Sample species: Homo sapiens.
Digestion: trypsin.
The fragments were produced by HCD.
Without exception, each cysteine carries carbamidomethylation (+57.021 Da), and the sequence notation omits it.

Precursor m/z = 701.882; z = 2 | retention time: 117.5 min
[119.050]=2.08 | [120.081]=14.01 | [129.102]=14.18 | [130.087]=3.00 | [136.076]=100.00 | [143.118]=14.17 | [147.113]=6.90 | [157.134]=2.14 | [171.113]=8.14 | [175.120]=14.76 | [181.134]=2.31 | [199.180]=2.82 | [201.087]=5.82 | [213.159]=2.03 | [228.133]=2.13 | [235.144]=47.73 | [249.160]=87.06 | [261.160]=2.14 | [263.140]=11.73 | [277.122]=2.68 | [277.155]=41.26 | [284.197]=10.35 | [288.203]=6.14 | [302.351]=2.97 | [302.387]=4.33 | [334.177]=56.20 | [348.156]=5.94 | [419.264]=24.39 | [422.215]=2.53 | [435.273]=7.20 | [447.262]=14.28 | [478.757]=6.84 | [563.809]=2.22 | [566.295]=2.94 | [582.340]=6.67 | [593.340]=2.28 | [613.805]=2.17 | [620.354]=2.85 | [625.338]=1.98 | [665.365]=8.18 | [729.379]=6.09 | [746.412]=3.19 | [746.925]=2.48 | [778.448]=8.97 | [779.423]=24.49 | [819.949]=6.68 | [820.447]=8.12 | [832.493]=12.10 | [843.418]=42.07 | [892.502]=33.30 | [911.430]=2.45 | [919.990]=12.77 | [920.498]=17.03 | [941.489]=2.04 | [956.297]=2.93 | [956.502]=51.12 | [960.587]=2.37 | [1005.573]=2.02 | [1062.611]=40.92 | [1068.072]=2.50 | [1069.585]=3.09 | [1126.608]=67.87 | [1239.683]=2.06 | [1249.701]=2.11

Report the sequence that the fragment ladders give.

The uncharged mass of the precursor at m/z 701.882 (2+) is 1401.749 Da.

y ions: C-terminus first, starting mass water plus a proton (19.018):
y1 175.120: +156.102 = R
y2 288.203: +113.083 = L/I
y3 435.273: +147.070 = F
y4 582.340: +147.067 = F
y5 729.379: +147.039 = M(+15.99)
y6 843.418: +114.039 = N
y7 956.502: +113.084 = L/I
y8 1069.585: +113.083 = L/I
y9 1126.608: +57.023 = G
y10 1239.683: +113.075 = L/I
Final y -> MH+: 163.07 = Y

We read the b series from the N-terminus, starting from a proton (1.007):
b2 277.155: +276.148 = possibly L/I + Y
b3 334.177: +57.022 = G
b4 447.262: +113.085 = L/I

Match: YLGIINM(+15.99)FFIR, calculated mass 1401.748 Da. Note that the steps do not separate L from I.

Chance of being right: 99%
Fragment ions: 120.081 (F immonium), 136.076 (Y immonium), 143.118 (internal LG-CO), 171.113 (internal LG), 175.120 (y(1)), 228.133 (internal IN), 249.160 (a(2)), 261.160 (internal FI), 277.155 (b(2)), 284.197 (internal LGI), 288.203 (y(2)), 334.177 (b(3)), 419.264 (a(4)), 422.215 (y(6) 2+), 435.273 (y(3)), 447.262 (b(4)), 478.757 (y(7) 2+), 563.809 (y(9) 2+), 582.340 (y(4)), 620.354 (y(10) 2+), 729.379 (y(5)), 779.423 (y(6)-CH4SO), 843.418 (y(6)), 892.502 (y(7)-CH4SO), 956.502 (y(7)), 1062.611 (y(9)-CH4SO), 1069.585 (y(8)), 1126.608 (y(9)), 1239.683 (y(10))